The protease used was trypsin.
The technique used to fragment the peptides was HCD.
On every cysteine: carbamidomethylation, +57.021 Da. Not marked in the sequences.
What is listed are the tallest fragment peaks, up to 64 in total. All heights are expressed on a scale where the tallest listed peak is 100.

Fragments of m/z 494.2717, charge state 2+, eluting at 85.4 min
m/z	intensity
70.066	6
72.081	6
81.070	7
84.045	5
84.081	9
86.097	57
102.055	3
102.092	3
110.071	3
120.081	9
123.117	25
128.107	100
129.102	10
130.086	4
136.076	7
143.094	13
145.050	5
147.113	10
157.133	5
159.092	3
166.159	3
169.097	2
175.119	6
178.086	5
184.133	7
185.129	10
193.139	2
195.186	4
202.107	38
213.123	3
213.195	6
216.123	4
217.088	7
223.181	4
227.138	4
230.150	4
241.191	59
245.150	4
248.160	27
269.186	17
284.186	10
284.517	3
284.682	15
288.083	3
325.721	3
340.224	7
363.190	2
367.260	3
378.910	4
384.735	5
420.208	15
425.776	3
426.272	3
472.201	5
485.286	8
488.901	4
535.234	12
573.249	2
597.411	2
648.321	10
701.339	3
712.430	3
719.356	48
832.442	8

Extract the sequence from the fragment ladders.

The precursor at m/z 494.2717, charge 2+, has a neutral mass of 986.529 Da.

In the y series, reading runs from the C-terminus and begins at water plus a proton (19.018):
y1 147.113: +128.095 = K
y2 248.160: +101.047 = T
y3 363.190: +115.030 = D
y4 420.208: +57.018 = G
y5 535.234: +115.026 = D
y6 648.321: +113.087 = L/I
y7 719.356: +71.035 = A
y8 832.442: +113.086 = L/I
Between the last y ion and the whole peptide (MH+): 155.09 = L/I with the terminal +42.01

Stepping through the b ions from the N-terminus, beginning from a proton (1.007):
b 269.186: +268.179 = an unread stretch
b 340.224: +71.038 = A

The peptide in the match is (ac)-IIALDGDTK, at 986.528 Da by calculation. Telling L from I takes more than these masses.

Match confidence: 0.85
Interpreted peaks:
147.11: y1
248.16: y2
363.19: y3
420.21: y4
535.23: y5
648.32: y6
719.36: y7
832.44: y8
269.19: b2
340.22: b3
129.10: y1-H2O
130.09: y1-NH3
230.15: y2-H2O
701.34: y7-H2O
128.11: a1
241.19: a2
157.13: internal-IA-CO
185.13: internal-IA
288.08: internal-DGD
84.08: imm. K-NH3
86.10: imm. L/I